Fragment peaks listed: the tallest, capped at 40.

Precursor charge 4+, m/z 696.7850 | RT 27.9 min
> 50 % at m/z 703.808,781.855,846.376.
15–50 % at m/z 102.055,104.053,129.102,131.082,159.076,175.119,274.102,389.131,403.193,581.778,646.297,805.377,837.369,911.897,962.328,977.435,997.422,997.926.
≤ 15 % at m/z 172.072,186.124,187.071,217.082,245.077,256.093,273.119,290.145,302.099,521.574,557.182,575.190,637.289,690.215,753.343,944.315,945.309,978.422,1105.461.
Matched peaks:
mz,ion
175.119,y1 +R
290.145,y2 +D
805.377,y7
403.193,y7^2+
977.435,y9 +GD
581.778,y11^2+ +GK
646.297,y12^2+ +E
703.808,y13^2+ +D
753.343,y14^2+ +V
781.855,y15^2+ +G
521.574,y15^3+
846.376,y16^2+ +E
911.897,y17^2+ +M
997.422,y19^2+ +GN
1105.461,y21^2+ +DT
159.076,b2 +TG
274.102,b3 +D
389.131,b4 +D
575.190,b6 +GE
690.215,b7 +D
962.328,b10 +TGN
273.119,y2-NH3
637.289,y12-H2O^2+
837.369,y16-H2O^2+
256.093,b3-H2O
557.182,b6-H2O
944.315,b10-H2O
945.309,b10-NH3
131.082,a2
172.072,int(GN)
186.124,int(GK)
187.071,int(GE)
217.082,int(DT)
245.077,int(ED)
302.099,int(DGE)
102.055,immonium E
104.053,immonium M
997.926,y19^2+ iso1
ID: TGDDGEDTGNMEGVDEGKGDSGNKEDR (very strong, 99%)
Modifications: none; Theoretical neutral mass: 2783.1060 Da; Bond coverage: 17 of 26; From protein: TPX2 C-terminal domain-containing protein (AXG93_517s1340, A0A176VI50); Location: 116-142; Protein's organism: Marchantia polymorpha; Precursor neutral mass: 2783.111 Da; Order taken from the database: T1-G2, G5-E6, G9-N10, G17-K18, G19-D20, S21-E25

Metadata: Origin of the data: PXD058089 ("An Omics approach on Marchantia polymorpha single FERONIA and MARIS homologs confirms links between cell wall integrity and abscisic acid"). Organism of origin: Marchantia polymorpha. Experimental condition: run type: fraction series; material: thallus with rhizoids; pooled conditions: Tak-1, Tak-2, Mpfer-1, Mpmri-1; extract: strong cation exchange fractionation; fraction: SCX fraction 5. The protease used was trypsin. The spectra come from Q Exactive Plus, and fragmentation was by HCD.